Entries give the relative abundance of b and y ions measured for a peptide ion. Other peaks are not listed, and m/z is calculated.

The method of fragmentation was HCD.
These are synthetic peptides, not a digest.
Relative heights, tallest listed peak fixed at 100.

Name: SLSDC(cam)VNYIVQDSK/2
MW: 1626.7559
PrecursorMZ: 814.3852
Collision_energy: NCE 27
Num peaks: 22
147.11 7 y1
201.12 33 b2
234.14 19 y2
288.16 8 b3
349.17 18 y3
403.18 9 b4
477.23 36 y4
563.21 5 b5
576.30 52 y5
613.30 7 y10++
662.28 8 b6
689.38 30 y6
714.33 9 y12++
770.87 4 y13++
776.32 4 b7
852.45 28 y7
939.39 7 b8
966.49 100 y8
1065.56 28 y9
1225.59 24 y10
1340.62 18 y11
1427.65 29 y12

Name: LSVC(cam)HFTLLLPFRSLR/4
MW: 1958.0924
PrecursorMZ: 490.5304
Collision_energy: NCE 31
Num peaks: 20
175.12 7 y1
201.12 10 b2
375.24 1 y3
388.23 9 y6++
444.77 7 y7++
500.63 25 y12+++
501.32 16 y8++
553.98 46 y13+++
557.86 15 y9++
587.00 24 y14+++
597.28 1 b5
608.38 40 y10++
616.01 100 y15+++
681.92 57 y11++
750.45 51 y12++
775.46 2 y6
830.46 35 y13++
845.40 2 b7
888.54 1 y7
958.48 2 b8

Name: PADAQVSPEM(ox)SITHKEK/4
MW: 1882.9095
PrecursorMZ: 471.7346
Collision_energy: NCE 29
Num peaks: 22
147.11 5 y1
169.10 4 b2
276.16 4 y2
284.12 16 b3
355.16 12 b4
404.25 5 y3
405.87 18 y10+++
434.88 6 y11+++
483.22 55 b5
495.26 5 y8++
541.31 4 y4
559.78 8 y9++
582.29 23 b6
608.31 100 y10++
642.36 8 y5
651.82 29 y11++
669.32 2 b7
701.36 4 y12++
755.44 1 y6
842.47 6 y7
989.51 4 y8
1118.55 2 y9

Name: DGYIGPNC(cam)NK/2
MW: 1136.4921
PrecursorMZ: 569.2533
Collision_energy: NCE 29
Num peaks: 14
147.11 1 y1
173.06 2 b2
261.16 2 y2
316.64 5 y5++
336.12 51 b3
345.16 2 y6++
401.70 8 y7++
421.19 6 y3
449.20 3 b4
506.22 2 b5
535.23 3 y4
632.28 27 y5
689.30 100 y6
802.39 32 y7

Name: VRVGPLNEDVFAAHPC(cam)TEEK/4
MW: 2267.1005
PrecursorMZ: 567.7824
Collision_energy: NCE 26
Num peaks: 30
147.11 4 y1
255.16 21 b5++
256.18 7 b2
276.16 6 y2
311.71 8 b6++
355.25 4 b3
368.73 11 b7++
382.17 1 y6++
397.18 2 y10+++
412.27 16 b4
430.20 1 y11+++
433.25 10 b8++
450.70 4 y7++
486.22 7 y8++
490.76 10 b9++
506.25 1 y4
521.73 23 y9++
595.27 100 y10++
622.40 38 b6
644.80 38 y11++
702.32 54 y12++
736.45 21 b7
763.33 25 y6
766.84 27 y13++
823.86 16 y14++
865.49 2 b8
900.39 8 y7
971.43 4 y8
980.52 9 b9
1042.46 3 y9